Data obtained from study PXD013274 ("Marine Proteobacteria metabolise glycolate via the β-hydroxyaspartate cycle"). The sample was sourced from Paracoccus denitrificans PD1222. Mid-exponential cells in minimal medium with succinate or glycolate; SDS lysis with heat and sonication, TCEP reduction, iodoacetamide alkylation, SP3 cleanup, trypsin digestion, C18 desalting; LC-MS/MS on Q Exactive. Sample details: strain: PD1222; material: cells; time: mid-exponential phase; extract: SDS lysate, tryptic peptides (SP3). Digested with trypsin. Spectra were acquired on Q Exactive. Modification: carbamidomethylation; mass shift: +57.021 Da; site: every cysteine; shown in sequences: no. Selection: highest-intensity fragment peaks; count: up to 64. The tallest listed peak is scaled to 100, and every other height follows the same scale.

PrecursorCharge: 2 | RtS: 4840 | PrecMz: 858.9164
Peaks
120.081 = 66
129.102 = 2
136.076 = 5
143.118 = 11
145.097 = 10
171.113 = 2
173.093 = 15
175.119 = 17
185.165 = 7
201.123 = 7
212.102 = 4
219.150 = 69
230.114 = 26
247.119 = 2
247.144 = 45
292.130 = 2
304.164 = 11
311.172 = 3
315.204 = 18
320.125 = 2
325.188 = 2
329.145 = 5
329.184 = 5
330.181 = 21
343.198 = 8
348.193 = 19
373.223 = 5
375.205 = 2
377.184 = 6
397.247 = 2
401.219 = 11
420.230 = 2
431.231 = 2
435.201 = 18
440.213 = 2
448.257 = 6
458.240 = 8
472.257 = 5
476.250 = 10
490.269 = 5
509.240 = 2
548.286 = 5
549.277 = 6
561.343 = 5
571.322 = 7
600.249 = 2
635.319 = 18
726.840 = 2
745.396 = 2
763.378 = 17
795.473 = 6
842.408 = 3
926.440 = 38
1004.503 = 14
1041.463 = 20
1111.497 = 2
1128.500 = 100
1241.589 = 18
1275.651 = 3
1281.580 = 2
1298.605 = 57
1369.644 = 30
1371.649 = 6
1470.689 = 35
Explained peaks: 175.12: y1 +R; 304.16: y2 +E; 435.20: y3 +M; 548.29: y4 +I; 635.32: y5 +S; 763.38: y6 +Q; 926.44: y7 +Y; 1041.46: y8 +D; 1128.50: y9 +S; 1241.59: y10 +I; 1298.61: y11 +G; 1369.64: y12 +A; 1470.69: y13 +T; 247.14: b2 +FV; 348.19: b3 +T; 476.25: b5 +AG; 1281.58: y11-NH3; 726.84: y13-H2O++; 330.18: b3-H2O; 401.22: b4-H2O; 458.24: b5-H2O; 571.32: b6-H2O; 219.15: a2; 448.26: a5; 143.12: internal-GI-CO; 145.10: internal-TA-CO; 171.11: internal-GI; 173.09: internal-TA; 201.12: internal-VT; 212.10: internal-TAG-H2O; 230.11: internal-TAG; 292.13: internal-YQ; 311.17: internal-QSI-H2O; 329.18: internal-QSI; 343.20: internal-TAGI; 120.08: immonium F; 136.08: immonium Y
Top hit: FVTAGISDYQSIMER (prob. 99%)
Modified residues: none; Bonds covered: 13 of 14; Protein: Transcriptional regulator, AsnC family (Pden_4957, A1BBX3); Position in protein: 110-124; Measured neutral mass: 1715.818 Da; Order taken from the database: F1-V2